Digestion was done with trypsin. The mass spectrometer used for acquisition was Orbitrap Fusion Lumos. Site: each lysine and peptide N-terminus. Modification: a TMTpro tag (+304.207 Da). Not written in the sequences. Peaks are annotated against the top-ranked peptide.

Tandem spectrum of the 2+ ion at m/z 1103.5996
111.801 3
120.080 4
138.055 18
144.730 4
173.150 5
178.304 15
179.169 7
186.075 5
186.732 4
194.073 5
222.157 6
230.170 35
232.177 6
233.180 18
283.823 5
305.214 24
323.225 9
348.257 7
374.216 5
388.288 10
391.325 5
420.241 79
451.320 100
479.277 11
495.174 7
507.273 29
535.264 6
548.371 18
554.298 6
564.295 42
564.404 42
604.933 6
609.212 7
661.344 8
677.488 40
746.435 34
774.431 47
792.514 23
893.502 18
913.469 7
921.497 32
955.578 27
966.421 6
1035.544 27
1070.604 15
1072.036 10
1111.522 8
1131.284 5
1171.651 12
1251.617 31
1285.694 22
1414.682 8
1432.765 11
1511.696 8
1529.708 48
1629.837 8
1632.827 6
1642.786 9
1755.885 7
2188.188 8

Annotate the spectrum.
- y1 +K, 451.320
- y2 +L, 564.404
- y3 +I, 677.488
- y4 +D, 792.514
- y5 +Y, 955.578
- y6 +D, 1070.604
- y7 +T, 1171.651
- y8 +N, 1285.694
- y9 +F, 1432.765
- b1 +D, 420.241
- b2 +S, 507.273
- b3 +G, 564.295
- b4 +P, 661.344
- b5 +L, 774.431
- b6 +F, 921.497
- b7 +N, 1035.544
- b9 +TD, 1251.617
- b10 +Y, 1414.682
- b11 +D, 1529.708
- b12 +I, 1642.786
- b13 +L, 1755.885
- b11-18, 1511.696
- a2, 479.277
- a5, 746.435
- a6, 893.502
- TDYD internal, 495.174
- imm. F, 120.080
- tag ion, 305.214

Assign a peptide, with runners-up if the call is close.
DSGPLFNTDYDILK [firm]

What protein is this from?
DNA polymerase delta subunit 3 (Pold3, Q9EQ28), residues 110 to 123.

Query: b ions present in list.
b1, b2, b3, b4, b5, b6, b7, b9, b10, b11, b12 and b13.

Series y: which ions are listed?
y1, y2, y3, y4, y5, y6, y7, y8 and y9.